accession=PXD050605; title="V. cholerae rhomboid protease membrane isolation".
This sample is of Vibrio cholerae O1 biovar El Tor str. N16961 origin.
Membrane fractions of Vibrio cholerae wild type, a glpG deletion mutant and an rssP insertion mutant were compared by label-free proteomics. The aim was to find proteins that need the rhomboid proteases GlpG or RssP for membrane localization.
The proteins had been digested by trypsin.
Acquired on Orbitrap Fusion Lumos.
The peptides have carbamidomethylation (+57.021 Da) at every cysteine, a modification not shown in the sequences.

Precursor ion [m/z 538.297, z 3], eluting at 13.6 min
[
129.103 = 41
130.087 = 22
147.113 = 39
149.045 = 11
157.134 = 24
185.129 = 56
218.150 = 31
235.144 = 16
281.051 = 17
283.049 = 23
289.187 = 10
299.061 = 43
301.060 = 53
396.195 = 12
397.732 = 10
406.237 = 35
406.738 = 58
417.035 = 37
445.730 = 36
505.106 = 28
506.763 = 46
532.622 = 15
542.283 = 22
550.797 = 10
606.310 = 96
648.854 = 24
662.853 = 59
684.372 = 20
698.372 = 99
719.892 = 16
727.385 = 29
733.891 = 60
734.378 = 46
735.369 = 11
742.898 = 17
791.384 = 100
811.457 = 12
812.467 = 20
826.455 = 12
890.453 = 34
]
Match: RVLREENDAQLAAK
P(correct): 90%
Backbone bonds with an ion: 6 of 13 | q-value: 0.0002 | Measured neutral mass: 1611.869 Da
Labelled peaks:
b12++ 698.372
b10++ 606.310
b13++ 733.891
b11++ 662.853
b8++ 506.763
y1-H2O 129.103
y1 147.113
y2 218.150
y1-NH3 130.087
b9++ 542.283
y13-H2O++ 719.892
precursor-NH3+++ 532.622
y3 289.187